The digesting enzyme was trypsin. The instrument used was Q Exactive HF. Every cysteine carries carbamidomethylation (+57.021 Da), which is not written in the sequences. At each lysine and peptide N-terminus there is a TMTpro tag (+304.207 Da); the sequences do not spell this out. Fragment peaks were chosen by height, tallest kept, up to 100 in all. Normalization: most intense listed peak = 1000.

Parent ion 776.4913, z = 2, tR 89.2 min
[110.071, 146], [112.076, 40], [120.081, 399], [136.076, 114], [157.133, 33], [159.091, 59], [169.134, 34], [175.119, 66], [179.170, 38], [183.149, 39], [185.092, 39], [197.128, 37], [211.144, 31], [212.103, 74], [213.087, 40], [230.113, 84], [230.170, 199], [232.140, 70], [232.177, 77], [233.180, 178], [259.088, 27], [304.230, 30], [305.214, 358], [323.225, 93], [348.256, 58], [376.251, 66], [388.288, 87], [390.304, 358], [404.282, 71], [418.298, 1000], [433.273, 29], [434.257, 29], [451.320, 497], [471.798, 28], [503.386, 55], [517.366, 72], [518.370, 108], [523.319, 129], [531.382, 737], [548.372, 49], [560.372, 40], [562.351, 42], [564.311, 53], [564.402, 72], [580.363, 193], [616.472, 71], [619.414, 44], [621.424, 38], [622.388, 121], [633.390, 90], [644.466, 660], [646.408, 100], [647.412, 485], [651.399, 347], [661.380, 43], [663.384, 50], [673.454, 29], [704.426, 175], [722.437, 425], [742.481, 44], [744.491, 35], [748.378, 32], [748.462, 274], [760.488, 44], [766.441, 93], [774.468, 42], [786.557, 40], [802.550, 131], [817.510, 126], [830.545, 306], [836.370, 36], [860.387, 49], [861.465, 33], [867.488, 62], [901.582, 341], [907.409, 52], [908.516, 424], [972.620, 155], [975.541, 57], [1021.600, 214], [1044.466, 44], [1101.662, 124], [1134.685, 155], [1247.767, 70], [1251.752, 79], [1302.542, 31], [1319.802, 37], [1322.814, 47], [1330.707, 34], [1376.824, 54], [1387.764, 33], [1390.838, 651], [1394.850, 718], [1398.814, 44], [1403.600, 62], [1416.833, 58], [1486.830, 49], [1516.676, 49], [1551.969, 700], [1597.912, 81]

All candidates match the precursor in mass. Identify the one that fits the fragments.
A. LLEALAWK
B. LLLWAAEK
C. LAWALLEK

Answer: B (LLLWAAEK). Matched b and y ions stand at 6 for A, 14 for B and 6 for C.

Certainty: 0.99
Identified fragments:
- 159.091: imm W
- 305.214: cleaved tag
- 390.304: a(1)
- 418.298: b(1)
- 451.320: y(1)
- 503.386: a(2)
- 531.382: b(2)
- 562.351: y(2)-H2O
- 580.363: y(2)
- 616.472: a(3)
- 633.390: y(3)-H2O
- 644.466: b(3)
- 651.399: y(3)
- 704.426: y(4)-H2O
- 722.437: y(4)
- 802.550: a(4)
- 830.545: b(4)
- 901.582: b(5)
- 908.516: y(5)
- 972.620: b(6)
- 1021.600: y(6)
- 1101.662: b(7)
- 1134.685: y(7)
- 1551.969: precursor